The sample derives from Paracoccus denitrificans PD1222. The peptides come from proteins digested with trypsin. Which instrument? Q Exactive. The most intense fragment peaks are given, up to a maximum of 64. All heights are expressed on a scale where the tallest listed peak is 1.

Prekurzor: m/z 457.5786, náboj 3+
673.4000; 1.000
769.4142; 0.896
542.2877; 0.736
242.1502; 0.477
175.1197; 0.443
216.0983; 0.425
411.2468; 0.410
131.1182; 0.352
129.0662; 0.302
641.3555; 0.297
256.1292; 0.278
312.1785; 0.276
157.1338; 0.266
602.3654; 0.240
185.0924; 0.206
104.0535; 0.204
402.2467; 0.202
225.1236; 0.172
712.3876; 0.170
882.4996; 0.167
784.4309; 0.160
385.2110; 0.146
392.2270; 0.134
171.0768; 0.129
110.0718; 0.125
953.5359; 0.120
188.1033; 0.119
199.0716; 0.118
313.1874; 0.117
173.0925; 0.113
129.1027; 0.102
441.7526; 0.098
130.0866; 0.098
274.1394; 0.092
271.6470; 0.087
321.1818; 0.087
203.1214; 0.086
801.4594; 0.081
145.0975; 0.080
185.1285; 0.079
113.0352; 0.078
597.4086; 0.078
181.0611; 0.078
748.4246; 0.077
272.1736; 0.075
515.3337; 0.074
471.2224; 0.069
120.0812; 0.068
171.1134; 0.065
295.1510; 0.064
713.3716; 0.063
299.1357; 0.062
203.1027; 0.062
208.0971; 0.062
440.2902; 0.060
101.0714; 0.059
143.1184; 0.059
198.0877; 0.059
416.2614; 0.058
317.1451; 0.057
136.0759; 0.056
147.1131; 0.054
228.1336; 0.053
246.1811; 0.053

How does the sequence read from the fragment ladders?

The precursor's neutral mass is 1369.714 Da, given m/z 457.5786 and charge 3+.

The y ions, taken from the C-terminus, build up from water plus a proton (19.018):
y1 175.1197: +156.1019 = R
y2 312.1785: +137.0588 = H
y3 411.2468: +99.0683 = V
y4 542.2877: +131.0409 = M
y5 641.3555: +99.0678 = V
y6 712.3876: +71.0321 = A
y7 769.4142: +57.0266 = G
y8 882.4996: +113.0854 = L/I
y9 953.5359: +71.0363 = A
Interval from the last y ion to the full peptide (MH+): 417.19 = a gap (residues unknown)

b-ion series, N-terminus onward, starting at 1.007 (a proton):
b2 216.0983: +215.0910 = a gap (could be N + T, or Q + S, in either order)
b3 317.1451: +101.0468 = T

Joining the ladders at b 317.1451 and y 953.5359: 101.05 = T

Result: {215.0910}TTALGAVMVHR, incomplete where a mass is shown. L = Leu or Ile.

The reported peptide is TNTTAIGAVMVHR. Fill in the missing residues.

The gap of 215.0910 is TN, calculated 215.091.
Total: 1369.714 Da calculated, 1369.714 Da from the precursor.

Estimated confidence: 0.99
Interpreted peaks: 101.0714 is int(GA-CO), 104.0535 is imm(M), 110.0718 is imm(H), 129.0662 is int(GA), 143.1184 is int(IG-CO), 145.0975 is int(TA-CO), 157.1338 is int(AI-CO), 171.1134 is int(IG), 173.0925 is int(TA), 175.1197 is y1, 185.0924 is int(TT-H2O), 185.1285 is int(AI), 188.1033 is a2, 198.0877 is b2-H2O, 199.0716 is b2-NH3, 203.1027 is int(TT), 216.0983 is b2, 228.1336 is int(GAV), 256.1292 is int(TTA-H2O), 271.6470 is y4++, 274.1394 is int(TTA), 295.1510 is y2-NH3, 299.1357 is b3-H2O, 312.1785 is y2, 317.1451 is b3, 321.1818 is y5++, 385.2110 is y7++, 411.2468 is y3, 441.7526 is y8++, 471.2224 is b5-H2O, 542.2877 is y4, 641.3555 is y5, 712.3876 is y6, 769.4142 is y7, 882.4996 is y8, 953.5359 is y9
Probably mixed in: LQASLGGIR/2 at m/z 457.77, with 242.1502 is b2, 313.1874 is b3, 402.2467 is y4, 515.3337 is y5, 602.3654 is y6, 673.4000 is y7, 801.4594 is y8